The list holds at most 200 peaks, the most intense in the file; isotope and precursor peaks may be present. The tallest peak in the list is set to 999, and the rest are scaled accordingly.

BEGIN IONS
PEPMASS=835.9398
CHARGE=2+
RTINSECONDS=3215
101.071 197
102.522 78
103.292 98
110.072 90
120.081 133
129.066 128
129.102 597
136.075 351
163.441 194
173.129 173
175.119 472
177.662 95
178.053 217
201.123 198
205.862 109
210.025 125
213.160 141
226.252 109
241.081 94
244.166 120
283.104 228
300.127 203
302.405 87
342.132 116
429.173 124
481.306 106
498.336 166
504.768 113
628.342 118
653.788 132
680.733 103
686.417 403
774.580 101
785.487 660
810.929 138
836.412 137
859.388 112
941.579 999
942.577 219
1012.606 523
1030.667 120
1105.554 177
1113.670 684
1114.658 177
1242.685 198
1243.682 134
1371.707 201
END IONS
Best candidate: NGQEETAGVVSTPLIR (0.99)
PTMs: none | Calculated mass: 1669.8635 Da | Share of listed intensity explained: 53% | Backbone bonds with an ion: 9 of 15 | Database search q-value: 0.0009 | Stretches of unproven order: N1-Q3, G8-V9, S11-T12, P13-I15
Assigned peaks:
imm. Q: 101.071
internal AG: 129.066
y1: 175.119
b3-NH3: 283.104
b3: 300.127
b4: 429.173
y4-NH3: 481.306
y4: 498.336
y6: 686.417
y7: 785.487
y9: 941.579
y9 iso1: 942.577
y10: 1012.606
y11: 1113.670
y12: 1242.685
y12 iso1: 1243.682

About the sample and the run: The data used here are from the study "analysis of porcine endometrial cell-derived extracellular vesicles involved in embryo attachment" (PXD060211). Sample source (organism): Sus scrofa domesticus. Sample details: strain: primary endometrial cells; material: extracellular vesicles from cell culture medium; medium: DMEM without fetal bovine serum. Cleaved with trypsin. Which instrument? Q Exactive.